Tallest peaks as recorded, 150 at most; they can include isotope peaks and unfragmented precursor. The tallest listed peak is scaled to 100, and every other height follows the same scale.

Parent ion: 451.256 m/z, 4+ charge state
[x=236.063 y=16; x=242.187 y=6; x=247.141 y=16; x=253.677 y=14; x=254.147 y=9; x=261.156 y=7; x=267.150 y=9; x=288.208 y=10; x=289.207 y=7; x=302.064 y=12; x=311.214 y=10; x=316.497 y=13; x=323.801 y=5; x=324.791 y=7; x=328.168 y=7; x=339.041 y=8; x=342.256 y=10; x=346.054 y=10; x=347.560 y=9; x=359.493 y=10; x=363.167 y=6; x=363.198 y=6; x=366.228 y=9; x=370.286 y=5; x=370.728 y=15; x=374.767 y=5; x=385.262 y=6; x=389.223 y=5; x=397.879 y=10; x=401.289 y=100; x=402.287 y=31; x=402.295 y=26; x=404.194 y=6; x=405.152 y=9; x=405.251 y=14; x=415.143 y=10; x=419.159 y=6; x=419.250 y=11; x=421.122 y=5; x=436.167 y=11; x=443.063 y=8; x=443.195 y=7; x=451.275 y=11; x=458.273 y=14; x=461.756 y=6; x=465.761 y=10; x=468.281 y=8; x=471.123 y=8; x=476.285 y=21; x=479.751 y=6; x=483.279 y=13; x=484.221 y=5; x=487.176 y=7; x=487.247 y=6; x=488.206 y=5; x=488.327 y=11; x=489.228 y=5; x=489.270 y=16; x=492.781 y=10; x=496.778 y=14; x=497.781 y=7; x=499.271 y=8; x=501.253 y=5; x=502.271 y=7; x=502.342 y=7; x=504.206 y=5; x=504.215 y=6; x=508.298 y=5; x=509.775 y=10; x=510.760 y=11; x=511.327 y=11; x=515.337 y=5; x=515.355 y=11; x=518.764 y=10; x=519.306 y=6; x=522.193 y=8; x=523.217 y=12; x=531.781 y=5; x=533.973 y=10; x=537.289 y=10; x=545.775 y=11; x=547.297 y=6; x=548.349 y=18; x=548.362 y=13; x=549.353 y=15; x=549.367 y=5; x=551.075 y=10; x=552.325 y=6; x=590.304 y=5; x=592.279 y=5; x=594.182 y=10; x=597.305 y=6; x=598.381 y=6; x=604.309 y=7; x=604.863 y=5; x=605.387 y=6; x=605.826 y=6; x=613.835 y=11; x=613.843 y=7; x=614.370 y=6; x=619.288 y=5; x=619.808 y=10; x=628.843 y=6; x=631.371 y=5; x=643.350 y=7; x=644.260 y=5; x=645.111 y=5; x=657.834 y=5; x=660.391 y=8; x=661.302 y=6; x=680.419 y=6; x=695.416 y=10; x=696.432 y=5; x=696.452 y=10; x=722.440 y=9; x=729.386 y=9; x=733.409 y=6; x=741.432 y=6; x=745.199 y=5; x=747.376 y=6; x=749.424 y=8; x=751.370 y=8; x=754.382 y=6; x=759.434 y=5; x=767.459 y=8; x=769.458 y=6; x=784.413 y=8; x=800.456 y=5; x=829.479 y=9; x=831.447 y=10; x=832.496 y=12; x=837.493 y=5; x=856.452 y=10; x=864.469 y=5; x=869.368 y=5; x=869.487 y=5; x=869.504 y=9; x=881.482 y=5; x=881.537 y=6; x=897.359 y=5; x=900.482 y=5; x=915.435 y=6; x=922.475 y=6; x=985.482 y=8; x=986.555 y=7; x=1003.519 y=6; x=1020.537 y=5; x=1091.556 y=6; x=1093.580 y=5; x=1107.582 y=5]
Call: AYKIKYPENFFLLR (90%)
Elemental formula: C89H132N20O20; Backbone bonds with an ion: 7 of 13; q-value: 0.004; Precursor neutral mass: 1800.995 Da
Assignments:
| m/z | ion |
|---|---|
| 288.208 | y2 |
| 363.198 | b3 |
| 401.289 | y3 |
| 402.295 | y3 13C |
| 405.251 | int(YKI) |
| 458.273 | b4-H2O |
| 476.285 | b4 |
| 504.206 | int(YPEN) |
| 509.775 | y8-NH3^2 |
| 545.775 | b9-NH3^2 |
| 548.349 | y4 |
| 695.416 | y5 |
| 749.424 | b6-H2O |
| 767.459 | b6 |
| 1107.582 | b9 |

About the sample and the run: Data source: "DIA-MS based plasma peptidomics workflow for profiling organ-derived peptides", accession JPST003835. In terms of species, the sample is from Mus musculus. A protease was not used on the sample before the peptides were measured. The spectra were recorded on timsTOF HT.